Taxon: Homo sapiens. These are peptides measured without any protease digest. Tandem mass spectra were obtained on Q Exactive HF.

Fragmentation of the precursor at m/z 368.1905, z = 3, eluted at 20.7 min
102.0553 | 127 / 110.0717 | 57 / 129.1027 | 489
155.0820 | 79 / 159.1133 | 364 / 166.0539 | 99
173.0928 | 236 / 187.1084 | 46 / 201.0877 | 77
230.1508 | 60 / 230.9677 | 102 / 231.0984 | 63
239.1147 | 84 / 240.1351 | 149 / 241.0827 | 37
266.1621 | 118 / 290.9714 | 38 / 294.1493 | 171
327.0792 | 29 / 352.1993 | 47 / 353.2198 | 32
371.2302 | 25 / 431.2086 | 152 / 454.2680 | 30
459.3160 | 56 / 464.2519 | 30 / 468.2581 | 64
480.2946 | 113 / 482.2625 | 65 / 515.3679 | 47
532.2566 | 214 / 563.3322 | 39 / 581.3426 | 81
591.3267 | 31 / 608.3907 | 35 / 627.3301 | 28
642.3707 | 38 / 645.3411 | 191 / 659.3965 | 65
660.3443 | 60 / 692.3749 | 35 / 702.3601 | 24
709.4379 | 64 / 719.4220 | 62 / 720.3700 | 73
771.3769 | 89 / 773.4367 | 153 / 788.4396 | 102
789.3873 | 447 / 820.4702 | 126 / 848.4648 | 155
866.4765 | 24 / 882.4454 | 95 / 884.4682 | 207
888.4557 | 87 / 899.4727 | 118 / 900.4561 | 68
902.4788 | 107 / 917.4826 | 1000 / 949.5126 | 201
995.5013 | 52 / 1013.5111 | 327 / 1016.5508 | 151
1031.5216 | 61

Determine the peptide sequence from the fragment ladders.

The precursor at m/z 368.1905 with charge 3+ has a neutral mass of 1101.550 Da.

We read the y series from the C-terminus, starting from water plus a proton (19.018):
y1 166.0539: +147.0361 = M(+15.99)
y2 294.1493: +128.0954 = K
y3 431.2086: +137.0593 = H
y4 532.2566: +101.0480 = T
y5 645.3411: +113.0845 = L/I
y6 773.4367: +128.0956 = K
y7 902.4788: +129.0421 = E
y8 1031.5216: +129.0428 = E
What remains between the final y ion and the whole peptide (MH+)? 71.04 = A

Matched peptide: AEEKLTHKM[Oxidation]. Calculated mass: 1101.549 Da. The masses do not tell L from I, so that choice is not read from the ladders.

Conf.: near certain
Fragment annotation: y1 = 166.0539 | y2 = 294.1493 | y3 = 431.2086 | y4 = 532.2566 | y5 = 645.3411 | y6 = 773.4367 | y7 = 902.4788 | y8 = 1031.5216 | b2 = 201.0877 | y2-CH4SO = 230.1508 | y4-CH4SO = 468.2581 | y5-CH4SO = 581.3426 | y5-H2O = 627.3301 | y6-CH4SO = 709.4379 | y7-H2O = 884.4682 | y8-H2O = 1013.5111 | a2 = 173.0928 | internal-LTH = 352.1993 | internal-EKL-H2O = 353.2198 | internal-EKL = 371.2302 | internal-KLTH = 480.2946 | imm. E = 102.0553 | imm. H = 110.0717